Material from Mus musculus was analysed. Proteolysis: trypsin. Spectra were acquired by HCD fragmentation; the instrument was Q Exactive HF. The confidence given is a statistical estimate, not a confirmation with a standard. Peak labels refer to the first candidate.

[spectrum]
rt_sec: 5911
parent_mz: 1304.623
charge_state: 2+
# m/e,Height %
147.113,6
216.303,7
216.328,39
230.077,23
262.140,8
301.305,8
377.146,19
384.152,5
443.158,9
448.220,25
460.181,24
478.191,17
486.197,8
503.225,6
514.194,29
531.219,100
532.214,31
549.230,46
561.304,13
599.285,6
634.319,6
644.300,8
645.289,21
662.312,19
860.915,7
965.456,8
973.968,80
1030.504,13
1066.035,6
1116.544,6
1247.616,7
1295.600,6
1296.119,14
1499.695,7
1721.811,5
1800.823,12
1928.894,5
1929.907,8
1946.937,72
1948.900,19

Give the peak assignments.
147.11 -> y1 +K | 262.14 -> y2 +D | 448.22 -> y3 +W | 561.30 -> y4 +I | 860.92 -> y15 2+ | 1946.94 -> y17 +PE | 973.97 -> y17 2+ | 1030.50 -> y18 2+ +I | 1066.04 -> y19 2+ +A | 1116.54 -> y20 2+ +T | 230.08 -> b2 +DN | 377.15 -> b3 +F | 478.19 -> b4 +T | 549.23 -> b5 +A | 662.31 -> b6 +I | 1948.90 -> b18 | 1928.89 -> y17-H2O | 1929.91 -> y17-NH3 | 965.46 -> y17-NH3 2+ | 460.18 -> b4-H2O | 531.22 -> b5-H2O | 644.30 -> b6-H2O | 645.29 -> b6-NH3 | 634.32 -> a6 | 1295.60 -> precursor-H2O 2+ | 1296.12 -> precursor-NH3 2+

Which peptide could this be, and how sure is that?
DNFTAIPEGTNGVEERMSVIWDK
ID confidence: secure, 99%

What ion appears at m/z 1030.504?
The m/z 1030.504 peak is y18 2+, meaning the last 18 residues (IPEGTNGVEERMSVIWDK), charge 2+.